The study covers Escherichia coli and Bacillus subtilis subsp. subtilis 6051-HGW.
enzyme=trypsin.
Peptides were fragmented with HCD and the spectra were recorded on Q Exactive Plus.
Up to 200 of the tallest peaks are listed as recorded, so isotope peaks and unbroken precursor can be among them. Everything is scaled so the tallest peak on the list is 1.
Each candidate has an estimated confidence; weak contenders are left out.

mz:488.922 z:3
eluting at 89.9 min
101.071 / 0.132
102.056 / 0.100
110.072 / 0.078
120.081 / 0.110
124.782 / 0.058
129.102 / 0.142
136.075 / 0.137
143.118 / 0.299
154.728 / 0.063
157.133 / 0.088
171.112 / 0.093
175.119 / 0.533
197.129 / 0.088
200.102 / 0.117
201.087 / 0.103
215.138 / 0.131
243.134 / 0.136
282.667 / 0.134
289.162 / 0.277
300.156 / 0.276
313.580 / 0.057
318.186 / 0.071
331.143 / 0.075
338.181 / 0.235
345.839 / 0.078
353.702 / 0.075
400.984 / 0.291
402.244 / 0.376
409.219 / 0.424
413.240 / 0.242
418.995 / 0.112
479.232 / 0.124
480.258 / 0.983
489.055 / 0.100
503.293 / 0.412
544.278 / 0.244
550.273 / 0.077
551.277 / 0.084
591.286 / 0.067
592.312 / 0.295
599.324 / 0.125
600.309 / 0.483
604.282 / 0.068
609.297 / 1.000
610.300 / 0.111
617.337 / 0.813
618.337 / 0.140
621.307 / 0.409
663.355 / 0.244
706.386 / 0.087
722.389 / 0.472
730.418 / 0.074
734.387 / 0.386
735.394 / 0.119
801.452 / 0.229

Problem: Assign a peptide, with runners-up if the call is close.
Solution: VAEIMAQIEAAYR (confidence 99%)

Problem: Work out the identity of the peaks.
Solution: y5 = 609.297, y4 = 480.258, y1 = 175.119, y6 = 722.389, y3 = 409.219, a2 = 143.118, b3 = 300.156, b5 = 544.278, b4 = 413.240, y2 = 338.181, Y immonium = 136.075, int(EI) = 243.134, Q immonium = 101.071, int(EI-CO) = 215.138, int(AQ) = 200.102, y5 isotope = 610.300, int(AE) = 201.087, E immonium = 102.056, b2 = 171.112, int(MAQ) = 331.143, y5-H2O = 591.286
Further peaks fit a co-eluting peptide: INHNIAALNTLNR, charge 3, m/z 488.61; its peaks: y2 = 289.162, y3 = 402.244, y4 = 503.293, y5 = 617.337, b6 = 663.355, y6 = 730.418, y7 = 801.452